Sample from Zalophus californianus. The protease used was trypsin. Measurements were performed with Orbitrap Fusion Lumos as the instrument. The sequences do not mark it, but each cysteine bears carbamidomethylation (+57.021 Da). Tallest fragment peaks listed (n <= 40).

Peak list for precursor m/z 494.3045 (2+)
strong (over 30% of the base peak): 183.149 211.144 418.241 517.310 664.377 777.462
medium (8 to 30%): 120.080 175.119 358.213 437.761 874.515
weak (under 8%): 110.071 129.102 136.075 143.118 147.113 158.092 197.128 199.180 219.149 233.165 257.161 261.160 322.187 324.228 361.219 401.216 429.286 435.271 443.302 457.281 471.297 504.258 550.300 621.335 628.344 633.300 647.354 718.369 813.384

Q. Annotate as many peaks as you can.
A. F immonium at 120.080, y1-NH3 at 158.092, y1 at 175.119, a2 at 183.149, b2 at 211.144, internal LF-CO at 233.165, y2-NH3 at 257.161, internal LF at 261.160, b3 at 324.228, internal PLF at 358.213, y3 at 361.219, y4-NH3 at 401.216, y4 at 418.241, y8++ at 437.761, a4 at 443.302, internal PLFV at 457.281, b4 at 471.297, y5 at 517.310, y6-NH3 at 647.354, y6 at 664.377, y7 at 777.462, y8 at 874.515

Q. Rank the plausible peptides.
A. LPLFVGSVR (99%)
Likely co-fragmented peptide: ARFEELNADLFR/3 at m/z 494.26, with y2 at 322.187, y3 at 435.271, b4 at 504.258, y4 at 550.300, y5 at 621.335, b5 at 633.300